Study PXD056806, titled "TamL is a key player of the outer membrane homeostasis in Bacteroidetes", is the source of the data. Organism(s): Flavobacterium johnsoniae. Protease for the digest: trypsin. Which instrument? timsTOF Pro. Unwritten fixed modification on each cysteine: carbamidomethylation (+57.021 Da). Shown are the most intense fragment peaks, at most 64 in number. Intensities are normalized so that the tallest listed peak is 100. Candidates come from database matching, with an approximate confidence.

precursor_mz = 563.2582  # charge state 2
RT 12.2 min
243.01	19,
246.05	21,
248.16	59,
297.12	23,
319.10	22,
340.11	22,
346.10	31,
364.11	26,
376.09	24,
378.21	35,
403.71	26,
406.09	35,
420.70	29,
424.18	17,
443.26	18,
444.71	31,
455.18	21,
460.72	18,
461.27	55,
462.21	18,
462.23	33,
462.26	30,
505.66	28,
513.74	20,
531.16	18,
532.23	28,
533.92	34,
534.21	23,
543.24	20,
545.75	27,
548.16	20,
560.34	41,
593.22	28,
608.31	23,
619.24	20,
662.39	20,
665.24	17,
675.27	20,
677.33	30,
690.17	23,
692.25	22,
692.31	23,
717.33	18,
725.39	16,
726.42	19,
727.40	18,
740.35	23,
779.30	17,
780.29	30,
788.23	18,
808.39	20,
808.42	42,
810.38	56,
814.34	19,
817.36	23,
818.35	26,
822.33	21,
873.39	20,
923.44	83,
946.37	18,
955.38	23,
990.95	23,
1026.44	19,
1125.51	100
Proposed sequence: SDDM(+15.99)TVNVTK (prob. 99%)
Mods: oxidation on M4
Precursor mass error: -0.1 ppm
Share of listed intensity explained: 31%
Protein match: Large ribosomal subunit assembly factor BipA (bipA, A0A1M5JGF5)
Location: 526-535
Measured neutral mass: 1124.502 Da
Order not fixed by the main ion series: S1-D2, M4-T5, T9-K10
Interpreted peaks: y2 = 248.16 | y4 = 461.27 | y5 = 560.34 | y7 = 808.42 | y8 = 923.44 | y8 2+ = 462.23 | b6 = 665.24 | b7 = 779.30 | y4-H2O = 443.26 | b5-H2O = 548.16 | parent = 1125.51 | int DM(+15.99)T-H2O = 346.10 | int DM(+15.99)T = 364.11